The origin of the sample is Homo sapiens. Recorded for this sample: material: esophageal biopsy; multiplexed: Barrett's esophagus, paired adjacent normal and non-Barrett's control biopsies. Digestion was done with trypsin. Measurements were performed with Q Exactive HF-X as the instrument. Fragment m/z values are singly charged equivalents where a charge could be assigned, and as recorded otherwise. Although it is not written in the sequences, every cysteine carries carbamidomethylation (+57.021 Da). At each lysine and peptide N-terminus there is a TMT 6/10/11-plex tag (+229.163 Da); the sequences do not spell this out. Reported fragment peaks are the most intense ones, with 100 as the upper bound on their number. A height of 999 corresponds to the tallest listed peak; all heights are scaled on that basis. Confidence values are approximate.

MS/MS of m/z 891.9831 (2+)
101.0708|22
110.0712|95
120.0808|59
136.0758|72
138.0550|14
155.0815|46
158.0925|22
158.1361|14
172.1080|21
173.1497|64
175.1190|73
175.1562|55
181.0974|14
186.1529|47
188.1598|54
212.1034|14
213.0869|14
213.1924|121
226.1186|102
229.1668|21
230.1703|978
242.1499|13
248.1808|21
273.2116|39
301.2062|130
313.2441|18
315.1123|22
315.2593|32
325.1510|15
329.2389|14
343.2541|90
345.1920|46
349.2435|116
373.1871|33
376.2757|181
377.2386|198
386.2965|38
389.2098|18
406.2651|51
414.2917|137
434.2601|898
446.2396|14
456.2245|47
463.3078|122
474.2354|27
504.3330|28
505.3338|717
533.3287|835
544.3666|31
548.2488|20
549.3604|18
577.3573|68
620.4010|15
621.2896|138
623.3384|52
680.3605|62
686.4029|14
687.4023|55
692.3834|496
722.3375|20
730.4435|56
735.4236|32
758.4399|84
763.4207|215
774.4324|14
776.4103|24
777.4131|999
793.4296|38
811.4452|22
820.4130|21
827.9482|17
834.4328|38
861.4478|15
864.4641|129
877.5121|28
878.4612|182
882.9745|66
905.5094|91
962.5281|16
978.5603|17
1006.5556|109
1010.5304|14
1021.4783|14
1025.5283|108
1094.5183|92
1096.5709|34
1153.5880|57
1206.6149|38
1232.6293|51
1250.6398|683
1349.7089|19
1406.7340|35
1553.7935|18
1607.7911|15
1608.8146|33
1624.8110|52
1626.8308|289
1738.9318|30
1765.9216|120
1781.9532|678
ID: FGVPGAFTPGCSK [99%]
Mods: only the fixed ones; Theoretical neutral mass: 1781.9540 Da; Mass error: -1.3 ppm; Matched intensity: 63%; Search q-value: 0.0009; Species: Homo sapiens; Measured neutral mass: 1781.952 Da; Order not shown by the fragments: none
Fragment annotation: 376.28 -> y1+ +K; 463.31 -> y2+ +S; 623.34 -> y3+ +C; 680.36 -> y4+ +G; 777.41 -> y5+ +P; 878.46 -> y6+ +T; 1025.53 -> y7+ +F; 1096.57 -> y8+ +A; 1153.59 -> y9+ +G; 1250.64 -> y10+ +P; 1349.71 -> y11+ +V; 1406.73 -> y12+ +G; 377.24 -> b1+ +F; 434.26 -> b2+ +G; 533.33 -> b3+ +V; 687.40 -> b5+ +PG; 758.44 -> b6+ +A; 905.51 -> b7+ +F; 1006.56 -> b8+ +T; 1232.63 -> y10-H2O+; 349.24 -> a1+; 406.27 -> a2+; 505.33 -> a3+; 730.44 -> a6+; 877.51 -> a7+; 978.56 -> a8+; 882.97 -> precursor-H2O++; 155.08 -> internal PG; 226.12 -> internal PGA; 315.11 -> internal PGC; 373.19 -> internal PGAF; 474.24 -> internal PGAFT; 120.08 -> imm F; 230.17 -> intact tag